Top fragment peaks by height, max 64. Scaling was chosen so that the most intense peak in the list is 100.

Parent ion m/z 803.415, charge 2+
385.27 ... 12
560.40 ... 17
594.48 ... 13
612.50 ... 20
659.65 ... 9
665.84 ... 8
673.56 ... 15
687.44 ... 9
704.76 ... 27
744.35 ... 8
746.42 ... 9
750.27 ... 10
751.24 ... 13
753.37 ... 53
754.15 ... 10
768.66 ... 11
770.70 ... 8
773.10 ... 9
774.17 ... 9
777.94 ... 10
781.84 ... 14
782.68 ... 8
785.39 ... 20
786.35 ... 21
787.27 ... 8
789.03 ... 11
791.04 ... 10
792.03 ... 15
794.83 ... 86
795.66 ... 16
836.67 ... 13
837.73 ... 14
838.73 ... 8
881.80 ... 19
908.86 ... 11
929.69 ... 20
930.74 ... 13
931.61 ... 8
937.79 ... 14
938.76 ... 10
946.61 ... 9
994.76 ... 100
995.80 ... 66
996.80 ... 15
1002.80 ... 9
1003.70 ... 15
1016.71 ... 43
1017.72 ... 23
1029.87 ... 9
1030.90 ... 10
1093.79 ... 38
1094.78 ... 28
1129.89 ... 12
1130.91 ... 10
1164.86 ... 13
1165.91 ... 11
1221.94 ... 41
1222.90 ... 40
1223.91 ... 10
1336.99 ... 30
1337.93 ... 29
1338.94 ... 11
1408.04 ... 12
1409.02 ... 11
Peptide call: TPAN[Deamidated]GAVGTYLGLSGAR (probable, 95%)
Calculated mass: 1604.8158 Da
Share of listed intensity explained: 57%
Cleavages seen: 11 of 16
Observed mass: 1604.815 Da
Order taken from the database: G12-R17
Explained peaks:
- y6, 560.40
- y7, 673.56
- y8, 836.67
- y9, 937.79
- y10, 994.76
- y11, 1093.79
- y12, 1164.86
- y13, 1221.94
- y14, 1336.99
- y15, 1408.04
- y15(2+), 704.76
- y16(2+), 753.37
- b4, 385.27
- b7, 612.50
- b7-H2O, 594.48
- prec-H2O(2+), 794.83
- y9+i, 938.76
- y10+i, 995.80
- y11+i, 1094.78
- y12+i, 1165.91
- y13+i, 1222.90
- y14+i, 1337.93
- y15+i, 1409.02

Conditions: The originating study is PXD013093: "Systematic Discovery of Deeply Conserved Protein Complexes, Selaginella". This sample is of Selaginella moellendorffii origin. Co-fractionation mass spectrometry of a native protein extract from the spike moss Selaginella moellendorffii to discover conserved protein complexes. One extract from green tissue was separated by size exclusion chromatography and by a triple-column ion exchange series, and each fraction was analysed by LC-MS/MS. Sample conditions: run type: fraction series; material: green tissue; extract: native protein extract, size exclusion chromatography; fraction: SEC fraction 26. enzyme=trypsin. Instrument of acquisition: Orbitrap Fusion Lumos. The fragment scans are low resolution (about ±0.5 m/z).